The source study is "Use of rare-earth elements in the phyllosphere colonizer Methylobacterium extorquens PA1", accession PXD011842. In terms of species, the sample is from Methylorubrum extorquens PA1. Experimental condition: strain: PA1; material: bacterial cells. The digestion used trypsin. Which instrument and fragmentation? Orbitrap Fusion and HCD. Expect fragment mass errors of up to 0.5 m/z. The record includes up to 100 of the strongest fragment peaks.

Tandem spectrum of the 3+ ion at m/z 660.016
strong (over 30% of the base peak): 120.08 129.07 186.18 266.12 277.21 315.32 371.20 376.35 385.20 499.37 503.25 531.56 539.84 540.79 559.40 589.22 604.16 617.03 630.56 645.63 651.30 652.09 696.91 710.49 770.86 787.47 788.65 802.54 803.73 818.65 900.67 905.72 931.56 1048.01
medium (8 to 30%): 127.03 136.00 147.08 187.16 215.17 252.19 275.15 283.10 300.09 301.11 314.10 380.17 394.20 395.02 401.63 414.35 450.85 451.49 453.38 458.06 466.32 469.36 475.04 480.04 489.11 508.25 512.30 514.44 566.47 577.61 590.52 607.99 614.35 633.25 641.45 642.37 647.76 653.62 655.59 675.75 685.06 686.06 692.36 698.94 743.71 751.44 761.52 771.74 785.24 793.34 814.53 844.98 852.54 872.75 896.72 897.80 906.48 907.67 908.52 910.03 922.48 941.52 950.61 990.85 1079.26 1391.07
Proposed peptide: (+43.01)-NLRGTTTLFEGDAANVKK
Confidence in the match: low, 40%
Other contenders: anything else - low, 60%
Measured neutral mass: 1977.026 Da
Interpreted peaks: 147.08 y1, 275.15 y2, 559.40 y5, 630.56 y6, 802.54 y8, 931.56 y9, 539.84 y10^2, 499.37 y14^3, 787.47 b7, 394.20 b7^2, 900.67 b8, 450.85 b8^2, 589.22 b10^2, 710.49 b13^2, 852.54 b16^2, 466.32 y9^2 or b4-H2O, 120.08 Imm-F